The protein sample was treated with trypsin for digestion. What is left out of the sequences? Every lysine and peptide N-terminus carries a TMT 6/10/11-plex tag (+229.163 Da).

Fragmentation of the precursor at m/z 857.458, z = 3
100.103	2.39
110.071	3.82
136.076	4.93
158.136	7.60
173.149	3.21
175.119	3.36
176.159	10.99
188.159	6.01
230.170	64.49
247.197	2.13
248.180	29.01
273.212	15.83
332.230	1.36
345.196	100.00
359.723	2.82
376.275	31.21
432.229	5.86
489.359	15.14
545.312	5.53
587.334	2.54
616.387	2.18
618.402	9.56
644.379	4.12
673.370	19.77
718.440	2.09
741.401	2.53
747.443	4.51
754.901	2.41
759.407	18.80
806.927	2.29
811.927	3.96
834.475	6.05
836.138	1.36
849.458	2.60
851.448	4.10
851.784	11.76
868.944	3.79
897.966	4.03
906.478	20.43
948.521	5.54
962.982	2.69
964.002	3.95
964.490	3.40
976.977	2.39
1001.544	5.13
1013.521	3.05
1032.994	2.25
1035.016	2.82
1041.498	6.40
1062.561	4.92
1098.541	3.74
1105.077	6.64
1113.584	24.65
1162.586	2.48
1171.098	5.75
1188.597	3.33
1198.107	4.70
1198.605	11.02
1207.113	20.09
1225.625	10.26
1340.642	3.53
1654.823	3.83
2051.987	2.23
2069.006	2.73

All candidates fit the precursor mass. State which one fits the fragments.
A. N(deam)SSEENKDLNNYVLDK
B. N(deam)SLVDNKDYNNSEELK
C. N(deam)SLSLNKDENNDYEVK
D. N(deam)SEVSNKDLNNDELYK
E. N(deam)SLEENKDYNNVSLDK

B, peptide N(deam)SLVDNKDYNNSEELK.

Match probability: 0.99
Marked peaks: [(376.275, "y1"), (489.359, "y2"), (618.402, "y3"), (747.443, "y4"), (834.475, "y5"), (948.521, "y6"), (1062.561, "y7"), (1225.625, "y8"), (1340.642, "y9"), (849.458, "y10++"), (906.478, "y11++"), (1013.521, "y13++"), (1113.584, "y15++"), (345.196, "b1"), (432.229, "b2"), (545.312, "b3"), (644.379, "b4"), (759.407, "b5"), (673.370, "b8++"), (754.901, "b9++"), (811.927, "b10++"), (868.944, "b11++"), (976.977, "b13++"), (1041.498, "b14++"), (897.966, "y11-NH3++"), (1105.077, "y15-NH3++"), (741.401, "b5-H2O"), (1032.994, "b14-NH3++"), (616.387, "a4"), (851.448, "precursor-H2O+++"), (851.784, "precursor-NH3+++"), (587.334, "internal DNK"), (136.076, "immonium Y"), (230.170, "cleaved tag")]